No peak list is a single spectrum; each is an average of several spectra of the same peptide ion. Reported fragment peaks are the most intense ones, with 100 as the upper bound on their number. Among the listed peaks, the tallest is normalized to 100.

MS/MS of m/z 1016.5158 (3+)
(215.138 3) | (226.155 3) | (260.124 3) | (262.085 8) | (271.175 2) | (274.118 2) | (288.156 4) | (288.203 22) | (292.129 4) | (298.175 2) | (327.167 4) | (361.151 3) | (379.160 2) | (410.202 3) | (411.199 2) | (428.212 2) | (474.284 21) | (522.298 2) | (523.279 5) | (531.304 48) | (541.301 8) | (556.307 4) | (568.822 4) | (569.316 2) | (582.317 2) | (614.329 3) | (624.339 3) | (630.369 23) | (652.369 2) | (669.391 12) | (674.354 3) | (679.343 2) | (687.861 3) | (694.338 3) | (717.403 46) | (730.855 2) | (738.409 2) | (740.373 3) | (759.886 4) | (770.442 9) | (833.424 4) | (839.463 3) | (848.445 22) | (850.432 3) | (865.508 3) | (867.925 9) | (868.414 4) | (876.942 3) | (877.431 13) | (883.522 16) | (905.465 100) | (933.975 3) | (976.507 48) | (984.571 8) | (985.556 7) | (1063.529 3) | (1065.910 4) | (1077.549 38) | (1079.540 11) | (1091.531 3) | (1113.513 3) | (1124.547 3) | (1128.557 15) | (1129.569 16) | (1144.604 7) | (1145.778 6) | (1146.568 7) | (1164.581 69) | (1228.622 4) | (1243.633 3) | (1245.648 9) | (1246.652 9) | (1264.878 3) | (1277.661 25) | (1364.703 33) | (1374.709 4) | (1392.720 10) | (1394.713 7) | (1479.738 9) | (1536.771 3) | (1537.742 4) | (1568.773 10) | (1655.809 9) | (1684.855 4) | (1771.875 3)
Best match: KPTQTLTLTC[+57.0215]TFSGFSLSTAGMSVGWIR
Confidence in the match: 99%
Not ruled out: none
Molecular formula: C135H215N35O41S2
Theoretical neutral mass: 3046.5256 Da
Explained intensity: 83%
Fragment assignments: y2 = 288.203, y3 = 474.284, y4 = 531.304, y5 = 630.369, y6 = 717.403, y7 = 848.445, y8 = 905.465, y9 = 976.507, y10 = 1077.549, y11 = 1164.581, y12 = 1277.661, y13 = 1364.703, y15 = 1568.773, y16 = 1655.809, b2 = 226.155, b5 = 556.307, b6 = 669.391, b7 = 770.442, b8 = 883.522, b9 = 984.571, b10 = 1144.604, b11 = 1245.648, b12 = 1392.720, b13 = 1479.738, b13++ = 740.373, b14 = 1536.771, y2-NH3 = 271.175, y11-H2O = 1146.568, b6-NH3 = 652.369, b8-H2O = 865.508, b11-NH3 = 1228.622, b11-H2O++ = 614.329, b12-H2O = 1374.709, b12-H2O++ = 687.861, b14-H2O++ = 759.886, b15-H2O++ = 833.424, b16-H2O++ = 876.942, b16-NH3++ = 877.431, b17-NH3++ = 933.975, b20-NH3++ = 1063.529, int. TL = 215.138, int. STA = 260.124, int. TC[+57.0215] = 262.085, int. FSG-H2O = 274.118, int. SLS = 288.156, int. FSG = 292.129, int. PTQ = 327.167, int. TAGM = 361.151, int. SGFS = 379.160, int. PTQT = 428.212, int. PTQTL = 541.301, b11 isotope = 1246.652

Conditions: The peptide ions were fragmented by HCD.